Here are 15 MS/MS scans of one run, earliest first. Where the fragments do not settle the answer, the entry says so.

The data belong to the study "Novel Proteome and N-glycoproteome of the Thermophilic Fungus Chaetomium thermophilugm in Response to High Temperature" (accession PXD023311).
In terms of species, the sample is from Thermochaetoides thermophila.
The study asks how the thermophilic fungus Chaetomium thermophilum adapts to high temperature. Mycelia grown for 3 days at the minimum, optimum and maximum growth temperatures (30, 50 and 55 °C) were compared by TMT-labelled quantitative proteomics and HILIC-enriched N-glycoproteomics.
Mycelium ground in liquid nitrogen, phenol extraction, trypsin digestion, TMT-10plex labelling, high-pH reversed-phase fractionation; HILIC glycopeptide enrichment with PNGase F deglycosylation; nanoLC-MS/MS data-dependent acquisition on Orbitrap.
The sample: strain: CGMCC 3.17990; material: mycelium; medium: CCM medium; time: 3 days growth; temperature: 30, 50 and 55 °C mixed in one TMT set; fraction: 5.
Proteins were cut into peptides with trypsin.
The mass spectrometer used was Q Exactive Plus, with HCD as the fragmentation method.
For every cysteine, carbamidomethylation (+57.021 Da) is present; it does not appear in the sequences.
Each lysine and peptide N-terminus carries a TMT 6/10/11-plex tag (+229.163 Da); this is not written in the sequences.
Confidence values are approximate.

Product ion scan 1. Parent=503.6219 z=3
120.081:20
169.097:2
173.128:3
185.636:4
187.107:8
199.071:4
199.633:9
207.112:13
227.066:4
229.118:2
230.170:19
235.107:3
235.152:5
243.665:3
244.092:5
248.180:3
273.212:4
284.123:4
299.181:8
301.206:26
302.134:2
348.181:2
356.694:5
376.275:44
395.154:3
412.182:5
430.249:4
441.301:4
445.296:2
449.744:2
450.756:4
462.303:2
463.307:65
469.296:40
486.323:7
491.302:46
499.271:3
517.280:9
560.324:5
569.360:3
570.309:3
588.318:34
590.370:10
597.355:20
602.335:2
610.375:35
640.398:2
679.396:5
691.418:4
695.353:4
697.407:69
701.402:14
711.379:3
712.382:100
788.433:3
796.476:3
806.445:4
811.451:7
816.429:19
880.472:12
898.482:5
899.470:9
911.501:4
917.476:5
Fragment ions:
mz,ion
120.081,imm(F)
169.097,internal-PA
187.107,internal-VS
207.112,internal-SF-CO
230.170,intact tag
235.107,internal-SF
244.092,internal-QD
273.212,a1
284.123,internal-DVS-H2O
301.206,b1
302.134,internal-DVS
376.275,y1
412.182,internal-PAQD
441.301,a3
445.296,y2-H2O
463.307,y2
469.296,b3
569.360,a4
597.355,b4
610.375,y3
679.396,y4-H2O
695.353,b5-NH3
697.407,y4
712.382,b5
796.476,y5
811.451,b6
880.472,b7-H2O
898.482,b7
911.501,y6
Potential peptides:
#1 APAQDVSFSK isolated at M+1: high
Explained intensity: 68% | Taxon: Chaetomium thermophilum

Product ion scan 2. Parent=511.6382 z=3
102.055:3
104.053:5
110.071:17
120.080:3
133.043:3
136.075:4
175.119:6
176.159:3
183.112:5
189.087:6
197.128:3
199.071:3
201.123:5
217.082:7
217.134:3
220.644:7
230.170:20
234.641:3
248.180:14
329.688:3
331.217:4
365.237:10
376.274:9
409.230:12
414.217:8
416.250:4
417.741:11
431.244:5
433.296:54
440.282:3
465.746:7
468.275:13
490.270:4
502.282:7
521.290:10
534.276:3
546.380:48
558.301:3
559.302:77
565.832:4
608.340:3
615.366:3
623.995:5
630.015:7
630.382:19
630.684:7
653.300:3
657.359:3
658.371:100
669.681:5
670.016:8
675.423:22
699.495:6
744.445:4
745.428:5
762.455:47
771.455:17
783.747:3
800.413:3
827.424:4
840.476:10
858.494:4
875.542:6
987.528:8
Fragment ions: no assignments
Potential peptides: no reliable match

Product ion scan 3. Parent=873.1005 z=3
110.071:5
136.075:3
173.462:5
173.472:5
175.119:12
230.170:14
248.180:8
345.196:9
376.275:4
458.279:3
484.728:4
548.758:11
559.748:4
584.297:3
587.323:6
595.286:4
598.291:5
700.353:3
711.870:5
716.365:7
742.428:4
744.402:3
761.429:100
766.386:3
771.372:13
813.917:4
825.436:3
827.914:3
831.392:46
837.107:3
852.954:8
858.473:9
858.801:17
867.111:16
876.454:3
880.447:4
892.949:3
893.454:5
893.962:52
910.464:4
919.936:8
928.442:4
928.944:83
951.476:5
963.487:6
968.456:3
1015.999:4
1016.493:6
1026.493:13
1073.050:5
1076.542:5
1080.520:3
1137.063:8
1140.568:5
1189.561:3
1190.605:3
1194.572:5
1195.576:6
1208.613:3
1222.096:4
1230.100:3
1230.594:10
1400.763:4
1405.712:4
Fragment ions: no assignments
Potential peptides: none found

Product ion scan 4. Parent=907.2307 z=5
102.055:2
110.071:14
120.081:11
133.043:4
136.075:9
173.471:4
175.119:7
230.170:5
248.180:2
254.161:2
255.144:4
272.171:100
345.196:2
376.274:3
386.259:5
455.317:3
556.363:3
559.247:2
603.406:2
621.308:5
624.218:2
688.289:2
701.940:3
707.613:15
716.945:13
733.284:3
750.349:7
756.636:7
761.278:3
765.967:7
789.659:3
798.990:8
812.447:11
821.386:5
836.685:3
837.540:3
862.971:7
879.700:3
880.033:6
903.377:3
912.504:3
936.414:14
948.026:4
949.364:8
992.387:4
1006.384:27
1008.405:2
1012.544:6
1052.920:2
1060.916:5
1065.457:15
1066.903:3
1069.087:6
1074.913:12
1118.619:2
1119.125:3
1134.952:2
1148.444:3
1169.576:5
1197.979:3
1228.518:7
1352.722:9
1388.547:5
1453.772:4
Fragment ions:
mz,ion
102.055,imm(E)
110.071,imm(H)
120.081,imm(F)
133.043,imm(C(cam))
136.075,imm(Y)
175.119,y1
230.170,intact tag
254.161,y2-H2O
255.144,y2-NH3
272.171,y2
345.196,b1
455.317,internal-PK
556.363,internal-TPK
559.247,y5
621.308,b3
624.218,internal-PHCDN
688.289,y6
716.945,b15+++
750.349,b4
761.278,internal-PHCDNH
765.967,b16+++
798.990,b17+++
812.447,y13++
821.386,b5
836.685,b18+++
837.540,internal-PKPAIT
862.971,y14++
879.700,b19+++
880.033,b19+++ M+1
903.377,b20+++
912.504,y15++
936.414,b6
948.026,y16++
949.364,b13++
1006.384,b14++
1012.544,y17++
1065.457,b7
1069.087,y18++
1074.913,b15++
1118.619,y19++
1119.125,y19++ M+1
1148.444,b16++
1169.576,y11
1197.979,b17++
1228.518,b8
1388.547,b9
Potential peptides:
#1 DFEEADEYCPHCDNHFVLEAVTPKPAITVEGDDPR isolated at M+1: high
Explained intensity: 83% | Taxon: Chaetomium thermophilum

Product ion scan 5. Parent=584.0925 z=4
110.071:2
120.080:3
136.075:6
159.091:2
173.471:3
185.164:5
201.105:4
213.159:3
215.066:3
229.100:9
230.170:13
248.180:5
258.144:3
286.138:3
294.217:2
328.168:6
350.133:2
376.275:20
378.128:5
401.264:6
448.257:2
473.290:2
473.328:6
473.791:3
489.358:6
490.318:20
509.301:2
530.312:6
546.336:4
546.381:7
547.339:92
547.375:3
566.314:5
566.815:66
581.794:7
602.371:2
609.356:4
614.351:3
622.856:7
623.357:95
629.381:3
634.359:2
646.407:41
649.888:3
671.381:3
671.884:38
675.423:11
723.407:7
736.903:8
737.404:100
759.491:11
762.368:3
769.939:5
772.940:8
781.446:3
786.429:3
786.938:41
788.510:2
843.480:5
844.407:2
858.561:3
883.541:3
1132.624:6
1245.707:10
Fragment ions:
mz,ion
185.164,internal-VI-CO
201.105,internal-PM-CO
213.159,internal-VI
229.100,internal-PM
230.170,intact tag
328.168,internal-PMV
376.275,y1
401.264,b3++
473.290,y2-NH3
490.318,y2
509.301,b5++
530.312,y3-NH3
547.339,y3
566.815,b6++
614.351,b7-H2O++
623.357,b7++
629.381,y4-NH3
646.407,y4
671.884,b8++
737.404,b9++
759.491,y5
786.938,b10++
843.480,b11++
858.561,y6
1132.624,b6
1245.707,b7
Potential peptides:
#1 VKDSEDIPMVIVGNK isolated at M+2: high
Explained intensity: 80% | Taxon: Chaetomium thermophilum

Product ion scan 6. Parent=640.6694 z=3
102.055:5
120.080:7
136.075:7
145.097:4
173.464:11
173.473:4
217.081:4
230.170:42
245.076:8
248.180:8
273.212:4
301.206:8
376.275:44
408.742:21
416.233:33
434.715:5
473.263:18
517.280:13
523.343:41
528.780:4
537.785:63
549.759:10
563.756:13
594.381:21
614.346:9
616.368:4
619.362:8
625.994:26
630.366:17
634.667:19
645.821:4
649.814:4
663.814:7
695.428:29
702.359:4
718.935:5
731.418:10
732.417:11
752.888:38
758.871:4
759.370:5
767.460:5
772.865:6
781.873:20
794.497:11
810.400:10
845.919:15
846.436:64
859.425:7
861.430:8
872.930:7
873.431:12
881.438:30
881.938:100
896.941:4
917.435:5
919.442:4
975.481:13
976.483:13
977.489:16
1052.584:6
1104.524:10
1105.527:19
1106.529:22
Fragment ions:
mz,ion
102.055,imm(E)
120.080,imm(F)
217.081,internal-DT
230.170,intact tag
245.076,internal-DE
273.212,a1
301.206,b1
376.275,y1
416.233,b2
473.263,y6++
517.280,b3
523.343,y2
528.780,y7-H2O++
537.785,y7++
594.381,y3
630.366,b4
634.667,precursor-H2O+++
645.821,y9++
695.428,y4
702.359,y10++
731.418,b5
752.888,y11++
794.497,y5
810.400,y12++
846.436,b6
975.481,b7
976.483,b7 M+1
977.489,b7 M+2
Potential peptides:
#1 ADTLTDEEVTAFK with a sodium ion in place of a proton (+21.982 Da) (unlocalised): fairly high
Taxon: Chaetomium thermophilum

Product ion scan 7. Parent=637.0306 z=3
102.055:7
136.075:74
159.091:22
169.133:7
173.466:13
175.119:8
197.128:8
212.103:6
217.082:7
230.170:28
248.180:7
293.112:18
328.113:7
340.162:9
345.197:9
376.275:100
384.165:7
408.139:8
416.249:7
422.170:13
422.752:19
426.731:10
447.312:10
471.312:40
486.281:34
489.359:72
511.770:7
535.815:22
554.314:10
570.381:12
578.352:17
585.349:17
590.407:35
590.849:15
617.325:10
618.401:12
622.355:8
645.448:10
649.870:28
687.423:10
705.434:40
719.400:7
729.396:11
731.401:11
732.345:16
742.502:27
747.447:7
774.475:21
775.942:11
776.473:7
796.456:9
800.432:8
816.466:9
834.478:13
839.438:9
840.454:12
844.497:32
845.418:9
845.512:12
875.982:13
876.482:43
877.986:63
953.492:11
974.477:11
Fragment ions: no assignments
Potential peptides: no confident match

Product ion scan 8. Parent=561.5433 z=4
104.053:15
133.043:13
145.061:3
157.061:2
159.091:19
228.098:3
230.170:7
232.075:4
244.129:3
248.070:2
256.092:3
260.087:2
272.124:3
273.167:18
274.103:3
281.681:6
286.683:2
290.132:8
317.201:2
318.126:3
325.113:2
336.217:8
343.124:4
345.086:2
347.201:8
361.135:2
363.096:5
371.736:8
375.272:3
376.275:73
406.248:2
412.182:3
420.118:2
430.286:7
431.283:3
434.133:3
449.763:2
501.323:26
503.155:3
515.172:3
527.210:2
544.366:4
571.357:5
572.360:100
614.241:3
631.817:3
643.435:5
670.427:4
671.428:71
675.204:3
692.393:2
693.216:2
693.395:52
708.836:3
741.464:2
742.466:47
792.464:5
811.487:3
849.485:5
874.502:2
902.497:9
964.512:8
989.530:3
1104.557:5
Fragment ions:
mz,ion
104.053,imm(M)
133.043,imm(C(cam))
159.091,imm(W)
230.170,intact tag
232.075,internal-AC
248.070,internal-CS
256.092,internal-DGT-H2O
260.087,internal-SDG
273.167,y2-NH3++
274.103,internal-DGT
281.681,y2++
317.201,b1
345.086,internal-CSD-H2O
361.135,internal-SDGT
363.096,internal-CSD
376.275,y1
420.118,internal-CSDG
430.286,b2
434.133,internal-ACSD
501.323,b3
544.366,a4
572.360,b4
643.435,a5
671.428,b5
742.466,b6
874.502,a7
902.497,b7
989.530,b8
1104.557,b9
Potential peptides:
#1 SLAAVACSDGTNGVM(ox)WK isolated at M+2: fairly high
Explained intensity: 72% | Taxon: Chaetomium thermophilum

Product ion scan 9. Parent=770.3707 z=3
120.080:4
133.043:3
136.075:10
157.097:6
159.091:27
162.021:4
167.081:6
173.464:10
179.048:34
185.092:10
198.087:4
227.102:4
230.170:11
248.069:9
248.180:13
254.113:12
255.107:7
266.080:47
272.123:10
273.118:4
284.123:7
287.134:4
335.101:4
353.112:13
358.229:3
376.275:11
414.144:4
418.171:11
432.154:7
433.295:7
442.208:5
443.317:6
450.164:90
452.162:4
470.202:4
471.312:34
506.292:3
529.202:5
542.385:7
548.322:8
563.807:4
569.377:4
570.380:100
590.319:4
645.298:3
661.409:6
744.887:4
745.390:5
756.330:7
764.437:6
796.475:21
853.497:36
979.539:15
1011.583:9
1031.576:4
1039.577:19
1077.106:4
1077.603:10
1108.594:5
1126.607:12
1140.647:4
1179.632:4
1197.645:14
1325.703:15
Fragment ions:
mz,ion
133.043,imm(C(cam))
136.075,imm(Y)
157.097,internal-PS-CO
159.091,imm(W)
167.081,internal-PS-H2O
179.048,y1
185.092,internal-PS
227.102,internal-PE
230.170,intact tag
248.069,y2-H2O
254.113,internal-PSS-H2O
255.107,internal-GNT-H2O
266.080,y2
272.123,internal-PSS
273.118,internal-GNT
284.123,internal-PEG
287.134,internal-SAQ
335.101,y3-H2O
353.112,y3
358.229,b2
432.154,y4-H2O
443.317,a3
450.164,y4
470.202,internal-PEGW
471.312,b3
542.385,a4
570.380,b4
796.475,b6
853.497,b7
1011.583,a8
1039.577,b8
1108.594,b9-H2O
1126.607,b9
1179.632,b10-H2O
1197.645,b10
1325.703,b11
Potential peptides:
#1 AGIVPEGWSAQYGNTVPSSC: high
Explained intensity: 78% | Taxon: Chaetomium thermophilum

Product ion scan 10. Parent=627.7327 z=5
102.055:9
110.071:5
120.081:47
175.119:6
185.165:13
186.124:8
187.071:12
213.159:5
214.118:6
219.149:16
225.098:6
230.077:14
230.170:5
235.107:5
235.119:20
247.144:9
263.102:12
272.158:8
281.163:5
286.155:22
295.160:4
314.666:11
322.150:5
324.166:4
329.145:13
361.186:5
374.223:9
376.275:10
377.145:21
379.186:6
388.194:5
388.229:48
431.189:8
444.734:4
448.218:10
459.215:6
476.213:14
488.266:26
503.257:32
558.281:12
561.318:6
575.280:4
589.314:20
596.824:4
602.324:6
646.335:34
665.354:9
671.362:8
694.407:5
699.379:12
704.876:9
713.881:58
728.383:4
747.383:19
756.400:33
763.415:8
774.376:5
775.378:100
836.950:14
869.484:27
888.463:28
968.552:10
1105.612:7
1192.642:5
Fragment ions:
mz,ion
102.055,imm(E)
110.071,imm(H)
120.081,imm(F)
175.119,y1
185.165,internal-LV-CO
186.124,internal-NV-CO
187.071,internal-GE
213.159,internal-LV
214.118,internal-NV
219.149,internal-VF-CO
225.098,internal-HS
230.077,internal-DN
230.170,intact tag
235.107,internal-FD-CO
235.119,internal-PH
247.144,internal-VF
263.102,internal-FD
322.150,internal-PHS
324.166,internal-SHV
329.145,internal-DNV
361.186,internal-NVF
374.223,b2
377.145,internal-FDN
388.229,y4
476.213,internal-VFDN
488.266,b3
503.257,y5
558.281,internal-PHSHV
561.318,a4
589.314,b4
596.824,y12++
602.324,y6
646.335,b5
665.354,y13++
671.362,internal-PHSHVL
699.379,y7
704.876,y14-H2O++
713.881,y14++
747.383,a6
756.400,y8
763.415,y15++
775.378,b6
836.950,y16++
869.484,y9
888.463,b7
968.552,y10
1105.612,y11
1192.642,y12
Potential peptides:
#1 GSNTGELVFDNVFVPHSHVLGPVN(deam)GGVR: fairly high
Explained intensity: 87% | Taxon: Chaetomium thermophilum

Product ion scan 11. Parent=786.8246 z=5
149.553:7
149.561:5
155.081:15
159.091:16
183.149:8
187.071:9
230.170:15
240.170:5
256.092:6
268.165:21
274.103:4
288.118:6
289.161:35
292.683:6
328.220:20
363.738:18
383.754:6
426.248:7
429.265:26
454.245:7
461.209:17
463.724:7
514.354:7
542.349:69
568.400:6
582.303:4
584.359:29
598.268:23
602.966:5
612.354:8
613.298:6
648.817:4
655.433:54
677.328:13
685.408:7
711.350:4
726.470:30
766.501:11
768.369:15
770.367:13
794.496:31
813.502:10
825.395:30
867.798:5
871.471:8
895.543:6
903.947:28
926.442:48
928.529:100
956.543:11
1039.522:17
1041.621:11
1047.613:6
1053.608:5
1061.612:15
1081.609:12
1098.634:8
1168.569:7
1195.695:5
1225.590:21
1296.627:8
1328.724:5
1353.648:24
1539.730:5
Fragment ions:
mz,ion
155.081,internal-PG
159.091,imm(W)
187.071,internal-GE
230.170,intact tag
256.092,internal-ASD-H2O
268.165,internal-IPG
274.103,internal-ASD
288.118,internal-GET
289.161,y2
429.265,b2
454.245,internal-PGLW
461.209,y4
463.724,y9++
514.354,a3
542.349,b3
568.400,internal-KPI
582.303,internal-PGLWGA
584.359,internal-PEK
598.268,y5
602.966,y18+++
613.298,y12++
648.817,y13++
655.433,b4
677.328,y14++
685.408,internal-TPEK
711.350,y6
726.470,b5
768.369,y7
770.367,y15++
794.496,internal-PEKPI
813.502,b6
825.395,y8
903.947,y18++
926.442,y9
928.529,b7
956.543,b14++
1039.522,y10
1041.621,b8
1061.612,b16++
1081.609,b9-NH3
1098.634,b9
1168.569,y11
1225.590,y12
1296.627,y13
1328.724,b11
1353.648,y14
1539.730,y15
Potential peptides:
#1 AQILASDIGETPEKPIPGLWGAGEITGGIHGDNR isolated at M+2: high
Explained intensity: 87%

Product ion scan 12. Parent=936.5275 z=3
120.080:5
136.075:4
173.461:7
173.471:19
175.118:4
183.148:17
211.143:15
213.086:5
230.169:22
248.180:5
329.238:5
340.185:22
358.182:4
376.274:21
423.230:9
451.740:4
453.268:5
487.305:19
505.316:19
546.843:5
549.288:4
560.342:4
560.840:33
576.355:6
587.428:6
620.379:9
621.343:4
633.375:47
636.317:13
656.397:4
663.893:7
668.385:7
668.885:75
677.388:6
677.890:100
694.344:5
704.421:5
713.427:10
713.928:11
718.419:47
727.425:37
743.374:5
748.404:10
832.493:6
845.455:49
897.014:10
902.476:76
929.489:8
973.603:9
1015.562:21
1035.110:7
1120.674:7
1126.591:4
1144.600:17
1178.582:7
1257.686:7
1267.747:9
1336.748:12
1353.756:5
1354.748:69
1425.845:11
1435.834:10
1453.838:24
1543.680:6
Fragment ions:
mz,ion
120.080,imm(F)
183.148,internal-PI-CO
211.143,internal-PI
213.086,internal-PN(deam)
230.169,intact tag
340.185,internal-PIE
376.274,y1
423.230,y6++
451.740,y7++
453.268,internal-PIEL
487.305,b5++
505.316,y2
560.840,b6++
576.355,y3
587.428,b1
633.375,y4
668.885,b8-H2O++
677.890,b8++
718.419,b9-H2O++
727.425,b9++
748.404,y5
832.493,b11++
845.455,y6
897.014,b12++
902.476,y7
973.603,b5
1015.562,y8
1120.674,b6
1126.591,y9-H2O
1144.600,y9
1257.686,y10
1267.747,b7
1354.748,y11
1425.845,a9
1435.834,b9-H2O
1453.838,b9
Potential peptides:
#1 KTGVEFFSVPIELGPN(deam)GAEK: high
Explained intensity: 82% | Taxon: Chaetomium thermophilum

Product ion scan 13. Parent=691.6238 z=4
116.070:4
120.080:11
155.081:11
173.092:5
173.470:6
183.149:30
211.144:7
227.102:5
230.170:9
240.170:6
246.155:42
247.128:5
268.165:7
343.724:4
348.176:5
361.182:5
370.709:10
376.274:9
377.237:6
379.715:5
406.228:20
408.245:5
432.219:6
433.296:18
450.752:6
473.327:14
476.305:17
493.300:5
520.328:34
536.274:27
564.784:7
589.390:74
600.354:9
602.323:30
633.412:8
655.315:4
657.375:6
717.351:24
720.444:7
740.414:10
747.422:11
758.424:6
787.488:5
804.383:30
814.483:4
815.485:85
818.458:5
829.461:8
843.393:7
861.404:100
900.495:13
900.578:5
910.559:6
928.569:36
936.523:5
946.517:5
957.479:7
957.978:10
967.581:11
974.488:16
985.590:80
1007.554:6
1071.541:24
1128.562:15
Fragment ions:
mz,ion
230.170,intact tag
376.274,y1
433.296,y2
520.328,y3
633.412,y4
657.375,b5
720.444,y5
740.414,b6-H2O
758.424,b6
829.461,b7
900.495,b8
936.523,y7
1007.554,y8
Potential peptides:
#1 VADAATAAVNDVTNTLAN(deam)TSISGK: fairly high
Explained intensity: 14% | Taxon: Chaetomium thermophilum

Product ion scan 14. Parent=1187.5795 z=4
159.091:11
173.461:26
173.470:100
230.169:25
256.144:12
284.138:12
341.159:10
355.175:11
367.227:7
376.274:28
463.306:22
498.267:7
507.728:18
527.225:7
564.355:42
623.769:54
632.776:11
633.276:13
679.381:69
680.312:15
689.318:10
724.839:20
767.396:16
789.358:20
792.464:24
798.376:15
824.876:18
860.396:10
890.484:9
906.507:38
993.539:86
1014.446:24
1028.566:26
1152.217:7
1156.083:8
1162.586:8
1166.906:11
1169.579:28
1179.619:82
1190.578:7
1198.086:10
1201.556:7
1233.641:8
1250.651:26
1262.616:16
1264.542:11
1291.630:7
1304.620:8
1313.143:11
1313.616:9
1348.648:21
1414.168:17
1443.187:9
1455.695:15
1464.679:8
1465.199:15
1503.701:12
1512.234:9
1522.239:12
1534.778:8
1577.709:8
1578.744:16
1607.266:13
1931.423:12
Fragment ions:
mz,ion
159.091,imm(W)
230.169,intact tag
256.144,internal-PW-CO
284.138,internal-PW
341.159,internal-GPW
355.175,internal-PWA
367.227,b1
376.274,y1
463.306,y2
498.267,b2
507.728,b7++
564.355,y3
623.769,b9-H2O++
632.776,b9++
633.276,b9++ M+1
679.381,y4
680.312,b10-H2O++
689.318,b10++
724.839,b11++
767.396,y11++
789.358,b12++
792.464,y5
798.376,b5
824.876,b13++
860.396,b14++
906.507,y6
993.539,y7
1014.446,b7
1162.586,y8-NH3
1169.579,b17++
1179.619,y8
1198.086,b18++
1233.641,y9-NH3
1250.651,y9
1262.616,b19++
1264.542,b9
1304.620,b20-NH3++
1313.143,b20++
1348.648,b21++
1414.168,b22++
1455.695,b23-H2O++
1464.679,b23++
1512.234,b24-H2O++
1577.709,b12
1578.744,b25++
1607.266,b26++
Potential peptides:
#1 HMNADTDYSIAEAAFNKGETAMTIN(deam)GPWAWSNIDTSK isolated at M+1: fairly high
Explained intensity: 77% | Taxon: Escherichia coli

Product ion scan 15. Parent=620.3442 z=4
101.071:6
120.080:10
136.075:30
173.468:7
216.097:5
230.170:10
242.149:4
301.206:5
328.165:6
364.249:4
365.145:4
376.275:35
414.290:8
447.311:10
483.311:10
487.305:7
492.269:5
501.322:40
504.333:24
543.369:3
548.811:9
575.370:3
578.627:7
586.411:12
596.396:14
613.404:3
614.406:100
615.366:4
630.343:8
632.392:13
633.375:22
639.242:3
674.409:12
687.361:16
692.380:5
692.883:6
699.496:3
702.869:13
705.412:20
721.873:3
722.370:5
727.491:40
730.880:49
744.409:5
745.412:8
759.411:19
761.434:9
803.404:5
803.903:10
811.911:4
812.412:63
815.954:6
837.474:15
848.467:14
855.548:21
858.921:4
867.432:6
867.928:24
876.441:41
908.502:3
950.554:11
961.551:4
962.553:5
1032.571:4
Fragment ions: no assignments
Potential peptides: none found